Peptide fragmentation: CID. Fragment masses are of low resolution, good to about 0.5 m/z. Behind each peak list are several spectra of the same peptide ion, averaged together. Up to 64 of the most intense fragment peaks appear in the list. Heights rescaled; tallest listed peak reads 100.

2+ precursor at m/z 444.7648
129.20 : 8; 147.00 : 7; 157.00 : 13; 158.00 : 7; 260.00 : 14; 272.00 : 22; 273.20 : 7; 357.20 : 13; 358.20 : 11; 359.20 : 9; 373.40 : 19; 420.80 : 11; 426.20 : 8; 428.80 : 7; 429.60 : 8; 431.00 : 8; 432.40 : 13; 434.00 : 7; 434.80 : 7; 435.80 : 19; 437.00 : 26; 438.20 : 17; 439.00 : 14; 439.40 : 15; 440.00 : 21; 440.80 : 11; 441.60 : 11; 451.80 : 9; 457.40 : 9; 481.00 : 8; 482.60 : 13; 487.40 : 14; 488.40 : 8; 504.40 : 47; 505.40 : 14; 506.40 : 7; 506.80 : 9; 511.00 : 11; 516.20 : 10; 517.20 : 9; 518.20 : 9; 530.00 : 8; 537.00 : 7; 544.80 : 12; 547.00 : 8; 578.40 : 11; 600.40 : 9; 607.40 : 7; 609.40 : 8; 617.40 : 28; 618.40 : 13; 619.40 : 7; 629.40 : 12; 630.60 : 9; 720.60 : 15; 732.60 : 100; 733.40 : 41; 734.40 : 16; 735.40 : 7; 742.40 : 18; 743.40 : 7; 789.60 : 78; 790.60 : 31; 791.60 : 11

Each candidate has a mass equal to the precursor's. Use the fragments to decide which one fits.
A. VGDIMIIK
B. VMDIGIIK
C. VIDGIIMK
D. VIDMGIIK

Option A, VGDIMIIK.

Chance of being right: 99%
Matched peaks: {"129.20": "a2 or y1-H2O", "147.00": "y1", "157.00": "b2", "260.00": "y2", "272.00": "b3", "373.40": "y3", "435.80": "p-H2O++", "504.40": "y4", "505.40": "y4 isotope", "516.20": "b5", "600.40": "y5-NH3", "617.40": "y5", "618.40": "y5 isotope", "629.40": "b6", "732.60": "y6", "733.40": "y6 isotope", "742.40": "b7", "743.40": "b7 isotope", "789.60": "y7", "790.60": "y7 isotope"}